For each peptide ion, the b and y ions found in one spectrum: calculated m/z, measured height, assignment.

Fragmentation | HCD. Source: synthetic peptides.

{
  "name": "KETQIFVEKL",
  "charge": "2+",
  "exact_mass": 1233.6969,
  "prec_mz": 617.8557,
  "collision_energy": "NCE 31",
  "peak_list": [[132.102, 133, "y1"], [258.145, 500, "b2"], [260.197, 999, "y2"], [359.193, 67, "b3"], [374.205, 67, "b6++"], [389.239, 366, "y3"], [487.251, 166, "b4"], [488.308, 200, "y4"], [552.308, 100, "b9++"], [600.335, 699, "b5"], [635.376, 400, "y5"], [747.404, 566, "b6"], [748.460, 166, "y6"], [846.472, 699, "b7"], [975.515, 866, "b8"], [977.567, 466, "y8"], [1103.609, 33, "b9"], [1106.609, 300, "y9"]]
}

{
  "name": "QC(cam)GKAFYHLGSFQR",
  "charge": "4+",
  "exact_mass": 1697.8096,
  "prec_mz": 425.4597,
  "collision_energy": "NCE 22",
  "peak_list": [[175.119, 105, "y1"], [225.627, 105, "y3++"], [303.178, 579, "y2"], [354.195, 158, "y6++"], [409.209, 105, "y10+++"], [417.198, 263, "b11+++"], [422.725, 210, "y7++"], [450.246, 210, "y3"], [451.907, 105, "y11+++"], [470.914, 841, "y12+++"], [474.213, 210, "b4"], [496.724, 210, "b8++"], [504.257, 473, "y8++"], [524.258, 473, "y13+++"], [537.278, 315, "y4"], [545.250, 53, "b5"], [577.791, 368, "y9++"], [594.299, 999, "y5"], [613.309, 368, "y10++"], [707.383, 315, "y6"]]
}

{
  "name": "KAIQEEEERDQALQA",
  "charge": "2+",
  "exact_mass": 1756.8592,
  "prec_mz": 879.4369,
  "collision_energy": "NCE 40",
  "peak_list": [[200.139, 999, "b2"], [218.114, 428, "y2"], [313.223, 951, "b3"], [331.198, 95, "y3"], [441.282, 143, "b4"], [570.325, 95, "b5"], [614.794, 333, "b10++"], [678.823, 571, "b11++"], [699.367, 95, "b6"], [714.342, 428, "b12++"], [770.884, 95, "b13++"], [801.421, 571, "y7"], [828.410, 48, "b7"], [930.464, 761, "y8"], [957.452, 143, "b8"], [1059.506, 571, "y9"], [1113.553, 48, "b9"], [1188.549, 761, "y10"], [1317.592, 761, "y11"], [1427.676, 238, "b12"], [1445.650, 333, "y12"], [1558.734, 143, "y13"], [1629.771, 95, "y14"]]
}